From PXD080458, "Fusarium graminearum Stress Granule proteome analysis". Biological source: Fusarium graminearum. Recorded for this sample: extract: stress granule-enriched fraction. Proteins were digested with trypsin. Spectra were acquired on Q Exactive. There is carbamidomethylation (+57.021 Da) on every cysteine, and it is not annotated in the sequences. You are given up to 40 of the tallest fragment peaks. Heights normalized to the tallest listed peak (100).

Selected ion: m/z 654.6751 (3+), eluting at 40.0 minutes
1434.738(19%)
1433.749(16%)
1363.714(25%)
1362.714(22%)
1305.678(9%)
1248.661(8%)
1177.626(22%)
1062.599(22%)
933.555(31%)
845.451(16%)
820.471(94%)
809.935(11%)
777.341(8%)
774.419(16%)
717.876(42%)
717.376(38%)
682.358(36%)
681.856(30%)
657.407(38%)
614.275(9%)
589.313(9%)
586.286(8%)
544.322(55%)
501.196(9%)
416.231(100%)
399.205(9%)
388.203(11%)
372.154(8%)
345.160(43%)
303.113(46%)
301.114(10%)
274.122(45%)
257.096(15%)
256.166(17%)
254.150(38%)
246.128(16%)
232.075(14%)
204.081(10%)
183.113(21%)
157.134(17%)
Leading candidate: LCAAIAGGADEIYIKPGSR - near certain
Modified residues: only the fixed ones
Elemental formula: C85H140N24O27S
Theoretical neutral mass: 1961.0040 Da
Error: -0.3 ppm
Bond coverage: 13 of 18
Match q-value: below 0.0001
Protein: rRNA 2'-O-methyltransferase fibrillarin (FUG_LOCUS512013, A0A2H3HP16)
Location: 150-168
Fragment assignments: internal-CA-CO 204.08; internal-CA 232.08; a2 246.13; internal-AAI 256.17; b2 274.12; internal-GGAD 301.11; internal-CAA 303.11; b3 345.16; y4 416.23; y5 544.32; y10++ 589.31; y6 657.41; y13++ 681.86; y13++ M+1 682.36; y14++ 717.38; y14++ M+1 717.88; y7 820.47; y8 933.56; y9 1062.60; y10 1177.63; y11 1248.66; y12 1305.68; y13 1362.71; y13 M+1 1363.71; y14 1433.75